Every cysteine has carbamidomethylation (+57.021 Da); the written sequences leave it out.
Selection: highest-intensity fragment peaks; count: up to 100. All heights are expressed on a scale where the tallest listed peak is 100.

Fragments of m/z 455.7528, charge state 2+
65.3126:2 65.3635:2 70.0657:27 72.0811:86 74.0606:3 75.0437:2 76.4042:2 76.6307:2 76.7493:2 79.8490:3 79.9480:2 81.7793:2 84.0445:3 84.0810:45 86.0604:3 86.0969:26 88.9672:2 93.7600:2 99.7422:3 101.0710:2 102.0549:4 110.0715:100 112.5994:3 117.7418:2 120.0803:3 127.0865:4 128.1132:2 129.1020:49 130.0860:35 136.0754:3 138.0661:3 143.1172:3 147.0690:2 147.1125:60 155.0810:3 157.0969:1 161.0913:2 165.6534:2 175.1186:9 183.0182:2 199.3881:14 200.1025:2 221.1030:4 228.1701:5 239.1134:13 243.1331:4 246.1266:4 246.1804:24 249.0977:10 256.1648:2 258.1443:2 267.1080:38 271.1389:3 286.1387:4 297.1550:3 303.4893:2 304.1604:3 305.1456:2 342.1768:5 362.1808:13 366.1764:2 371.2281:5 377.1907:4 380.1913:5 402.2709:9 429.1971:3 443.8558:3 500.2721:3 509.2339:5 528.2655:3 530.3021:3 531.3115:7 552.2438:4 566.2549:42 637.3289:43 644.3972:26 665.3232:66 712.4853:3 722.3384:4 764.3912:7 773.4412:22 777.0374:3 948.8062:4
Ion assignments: imm. V 72.0811 | imm. E-H2O 84.0445 | imm. K-NH3 84.0810 | imm. L/I 86.0969 | imm. E 102.0549 | imm. H 110.0715 | y1-H2O 129.1020 | y1-NH3 130.0860 | y1 147.1125 | int GV 157.0969 | y2-H2O 228.1701 | a2 239.1134 | int EL 243.1331 | y2 246.1804 | b2-H2O 249.0977 | int GVV 256.1648 | b2 267.1080 | int EGV 286.1387 | b3-H2O 362.1808 | b3 380.1913 | y4 402.2709 | int ELEG 429.1971 | b4 509.2339 | y5 531.3115 | b5 566.2549 | a6 637.3289 | y6 644.3972 | b6 665.3232 | b7 764.3912 | y7 773.4412
What it could be:
1. HELEGVVK, probability 0.99
Calculated monoisotopic mass: 909.4920 Da
Error: -1.0 ppm
Intensity explained: 80%
Bonds covered: 7 of 7
Protein match: Vigilin (A0A5K4FAU6)
Species: Schistosoma mansoni
Precursor neutral mass: 909.491 Da

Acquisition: The analysed material came from Schistosoma mansoni. Sample conditions: material: esophageal fragment of adult worm; time: adult, 45 days after mouse infection. Protein digestion was performed with trypsin. Acquisition was done on Q Exactive HF.